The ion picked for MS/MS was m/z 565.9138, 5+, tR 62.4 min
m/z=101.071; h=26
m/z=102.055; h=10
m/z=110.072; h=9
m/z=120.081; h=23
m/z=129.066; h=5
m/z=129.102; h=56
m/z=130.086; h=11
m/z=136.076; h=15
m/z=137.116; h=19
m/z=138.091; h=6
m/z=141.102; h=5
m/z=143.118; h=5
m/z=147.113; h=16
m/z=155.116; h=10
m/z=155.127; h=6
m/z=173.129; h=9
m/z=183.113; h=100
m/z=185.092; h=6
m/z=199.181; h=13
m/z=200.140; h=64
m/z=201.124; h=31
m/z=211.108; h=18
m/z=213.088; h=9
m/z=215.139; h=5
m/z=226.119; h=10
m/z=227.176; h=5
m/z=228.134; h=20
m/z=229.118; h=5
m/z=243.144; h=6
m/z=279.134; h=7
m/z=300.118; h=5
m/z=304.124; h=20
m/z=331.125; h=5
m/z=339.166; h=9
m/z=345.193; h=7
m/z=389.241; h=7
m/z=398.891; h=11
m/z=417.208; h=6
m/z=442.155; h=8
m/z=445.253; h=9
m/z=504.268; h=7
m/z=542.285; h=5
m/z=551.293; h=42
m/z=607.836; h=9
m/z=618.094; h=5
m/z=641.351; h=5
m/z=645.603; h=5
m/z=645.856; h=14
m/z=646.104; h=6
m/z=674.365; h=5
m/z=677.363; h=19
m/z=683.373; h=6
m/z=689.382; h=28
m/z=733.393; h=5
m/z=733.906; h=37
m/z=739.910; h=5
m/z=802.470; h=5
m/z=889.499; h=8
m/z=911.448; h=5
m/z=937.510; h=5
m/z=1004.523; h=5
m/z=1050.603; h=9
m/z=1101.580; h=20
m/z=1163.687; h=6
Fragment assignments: {"147.113": "y1", "389.241": "y3", "504.268": "y4", "689.382": "y6", "345.193": "y6++", "802.470": "y7", "889.499": "y8", "445.253": "y8++", "1004.523": "y9", "1101.580": "y10", "551.293": "y10++", "607.836": "y11++", "229.118": "b2", "129.102": "y1-H2O", "130.086": "y1-NH3", "542.285": "y10-H2O++", "211.108": "b2-H2O", "339.166": "b3-H2O", "911.448": "b8-NH3", "102.055": "a1", "201.124": "a2", "300.118": "internal-PDS", "331.125": "internal-TND", "101.071": "imm Q"}
Peptide call: EVQTNDLKEVVNKLIPDSIGKDIEK at M+1 85%
Modifications: none
Molecular formula: C123H210N32O43
Intensity explained: 39%
Bond coverage: 10 of 24
Source protein: Small ribosomal subunit protein eS1 (RPS3A, P61247)
Protein positions: 175-199
Taxon: Homo sapiens
Measured neutral mass: 2824.533 Da (M+1 peak)

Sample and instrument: The sample material stems from Homo sapiens. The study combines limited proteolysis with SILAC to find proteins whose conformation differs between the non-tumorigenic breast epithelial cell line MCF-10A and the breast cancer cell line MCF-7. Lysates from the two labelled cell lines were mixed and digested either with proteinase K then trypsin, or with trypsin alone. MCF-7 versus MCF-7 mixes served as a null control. Experimental condition: material: cell lysate; method: SILAC, Q Exactive; silac pair: MCF-10A vs MCF-7. Digestion was done with trypsin. Fragmented using HCD.